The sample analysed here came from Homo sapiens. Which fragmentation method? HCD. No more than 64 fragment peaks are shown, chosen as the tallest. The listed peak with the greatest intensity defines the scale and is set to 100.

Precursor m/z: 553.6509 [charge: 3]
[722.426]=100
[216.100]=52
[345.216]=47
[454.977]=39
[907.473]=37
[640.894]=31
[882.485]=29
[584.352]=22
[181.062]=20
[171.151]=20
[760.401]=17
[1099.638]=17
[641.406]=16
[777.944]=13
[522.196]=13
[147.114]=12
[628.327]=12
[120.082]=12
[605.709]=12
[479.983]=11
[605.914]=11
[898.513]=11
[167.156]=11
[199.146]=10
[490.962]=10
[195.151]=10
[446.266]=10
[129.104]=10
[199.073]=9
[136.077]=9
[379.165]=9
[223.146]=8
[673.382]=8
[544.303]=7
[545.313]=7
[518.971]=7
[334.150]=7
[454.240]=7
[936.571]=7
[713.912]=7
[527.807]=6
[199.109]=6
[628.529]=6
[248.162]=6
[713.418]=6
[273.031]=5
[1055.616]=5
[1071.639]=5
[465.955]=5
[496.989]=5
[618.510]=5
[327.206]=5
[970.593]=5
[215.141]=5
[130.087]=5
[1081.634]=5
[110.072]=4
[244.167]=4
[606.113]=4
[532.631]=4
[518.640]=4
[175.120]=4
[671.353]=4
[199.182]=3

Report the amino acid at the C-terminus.
Lysine, i.e. K.

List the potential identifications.
SQYLLRPAANVTPTK
Est. probability: 99%

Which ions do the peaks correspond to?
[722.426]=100 [y13++]
[216.100]=52 [b2]
[345.216]=47 [y3]
[454.977]=39 [none]
[907.473]=37 [none]
[640.894]=31 [y12++]
[882.485]=29 [none]
[584.352]=22 [y11++]
[181.062]=20 [none]
[171.151]=20 [none]
[760.401]=17 [none]
[1099.638]=17 [none]
[641.406]=16 [none]
[777.944]=13 [y14-NH3++]
[522.196]=13 [none]
[147.114]=12 [y1]
[628.327]=12 [none]
[120.082]=12 [none]
[605.709]=12 [none]
[479.983]=11 [none]
[605.914]=11 [none]
[898.513]=11 [y9]
[167.156]=11 [none]
[199.146]=10 [none]
[490.962]=10 [none]
[195.151]=10 [none]
[446.266]=10 [y4]
[129.104]=10 [y1-H2O]
[199.073]=9 [b2-NH3]
[136.077]=9 [imm Y]
[379.165]=9 [b3]
[223.146]=8 [none]
[673.382]=8 [none]
[544.303]=7 [none]
[545.313]=7 [none]
[518.971]=7 [none]
[334.150]=7 [none]
[454.240]=7 [none]
[936.571]=7 [none]
[713.912]=7 [y13-NH3++]
[527.807]=6 [y10++]
[199.109]=6 [internal TP]
[628.529]=6 [none]
[248.162]=6 [y2]
[713.418]=6 [y13-H2O++]
[273.031]=5 [none]
[1055.616]=5 [none]
[1071.639]=5 [none]
[465.955]=5 [none]
[496.989]=5 [none]
[618.510]=5 [none]
[327.206]=5 [y3-H2O]
[970.593]=5 [none]
[215.141]=5 [none]
[130.087]=5 [y1-NH3]
[1081.634]=5 [none]
[110.072]=4 [none]
[244.167]=4 [none]
[606.113]=4 [none]
[532.631]=4 [none]
[518.640]=4 [none]
[175.120]=4 [none]
[671.353]=4 [none]
[199.182]=3 [none]

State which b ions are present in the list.
b2 and b3.

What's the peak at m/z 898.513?
Assignment for m/z 898.513: y9, i.e. the last 9 residues (PAANVTPTK), charge 1+.

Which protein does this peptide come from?
RANBP2-like and GRIP domain-containing protein 1 (RGPD1, P0DJD0), residues 870 to 884 (shared; other genes: 6).